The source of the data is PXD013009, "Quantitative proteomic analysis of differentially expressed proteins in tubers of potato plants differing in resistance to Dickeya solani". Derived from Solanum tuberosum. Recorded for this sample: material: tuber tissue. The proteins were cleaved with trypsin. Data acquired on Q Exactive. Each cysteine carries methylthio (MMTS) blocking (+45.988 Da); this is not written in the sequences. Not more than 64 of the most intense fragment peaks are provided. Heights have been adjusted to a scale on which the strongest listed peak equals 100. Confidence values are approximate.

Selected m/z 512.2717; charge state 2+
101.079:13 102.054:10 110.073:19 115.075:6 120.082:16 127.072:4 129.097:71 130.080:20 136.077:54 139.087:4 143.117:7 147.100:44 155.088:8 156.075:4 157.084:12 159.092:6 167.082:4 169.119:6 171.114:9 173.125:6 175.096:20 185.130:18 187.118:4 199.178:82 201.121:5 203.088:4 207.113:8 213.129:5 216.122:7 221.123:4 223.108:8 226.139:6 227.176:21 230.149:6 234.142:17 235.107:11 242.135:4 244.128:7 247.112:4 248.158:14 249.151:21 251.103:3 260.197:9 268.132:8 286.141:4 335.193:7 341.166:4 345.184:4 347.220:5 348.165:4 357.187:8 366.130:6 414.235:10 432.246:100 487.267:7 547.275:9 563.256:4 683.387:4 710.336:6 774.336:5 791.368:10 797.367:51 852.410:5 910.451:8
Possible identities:
1) LLSYDPSTK - very high
Theoretical neutral mass: 1022.5284 Da; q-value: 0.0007; Measured neutral mass: 1022.529 Da; Residues whose order the peaks leave open: T8-K9
Ions assigned: 136.077 (imm. Y); 199.178 (a2); 201.121 (internal LS); 223.108 (internal SY-CO); 227.176 (b2); 230.149 (y2-H2O); 248.158 (y2); 251.103 (internal SY); 286.141 (internal PST); 335.193 (y3); 366.130 (internal SYD); 414.235 (y4-H2O); 432.246 (y4); 547.275 (y5); 710.336 (y6); 797.367 (y7); 910.451 (y8)